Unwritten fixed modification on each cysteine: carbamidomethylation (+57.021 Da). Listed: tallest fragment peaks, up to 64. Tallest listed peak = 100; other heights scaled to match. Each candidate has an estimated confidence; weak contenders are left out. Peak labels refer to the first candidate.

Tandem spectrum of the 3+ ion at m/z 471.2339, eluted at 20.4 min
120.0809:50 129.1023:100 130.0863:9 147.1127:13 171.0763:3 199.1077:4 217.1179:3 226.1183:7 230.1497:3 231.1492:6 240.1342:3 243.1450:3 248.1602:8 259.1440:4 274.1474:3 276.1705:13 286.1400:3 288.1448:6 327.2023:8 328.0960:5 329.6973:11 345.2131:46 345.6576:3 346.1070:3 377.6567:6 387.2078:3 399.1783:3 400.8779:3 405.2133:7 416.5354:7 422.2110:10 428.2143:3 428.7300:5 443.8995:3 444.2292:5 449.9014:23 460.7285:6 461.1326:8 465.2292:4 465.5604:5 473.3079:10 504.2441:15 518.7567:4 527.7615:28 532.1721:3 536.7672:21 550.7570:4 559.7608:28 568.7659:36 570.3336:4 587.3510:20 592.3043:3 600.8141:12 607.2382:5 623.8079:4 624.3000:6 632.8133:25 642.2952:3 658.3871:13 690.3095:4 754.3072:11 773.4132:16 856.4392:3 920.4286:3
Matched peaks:
  120.0809 imm F
  129.1023 y1-H2O
  130.0863 y1-NH3
  147.1127 y1
  199.1077 int(PT)
  230.1497 y2-H2O
  243.1450 int(NK)
  248.1602 y2
  259.1440 b2-NH3
  276.1705 b2
  327.2023 y3-H2O
  329.6973 y6^2
  345.2131 y3
  377.6567 b6^2
  387.2078 y7^2
  405.2133 b3
  422.2110 y11^3
  428.7300 y8-CH4SO^2
  449.9014 precursor-CH4SO^3
  460.7285 y8^2
  465.2292 precursor-H2O^3
  465.5604 precursor-NH3^3
  473.3079 y4
  504.2441 y9^2
  536.7672 y10-CH4SO^2
  559.7608 y10-H2O^2
  568.7659 y10^2
  587.3510 y5
  600.8141 y11-CH4SO^2
  623.8079 y11-H2O^2
  632.8133 y11^2
  658.3871 y6
  690.3095 b6-CH4SO
  754.3072 b6
  773.4132 y7
Top candidate: FKESM(+15.99)DANKPTK
Confidence: 99%
Modified residues: oxidation on M5
Calculated monoisotopic mass: 1410.6813 Da
Explained intensity: 79%
Backbone bonds with an ion: 11 of 11
Source protein: Growth arrest-specific protein 2 (GAS2, O43903)
Protein's organism: Homo sapiens
Observed mass: 1410.680 Da
Residues the ladder does not order: none

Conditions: The sample analysed here came from Homo sapiens. Digestion: trypsin. Spectra were acquired by HCD fragmentation.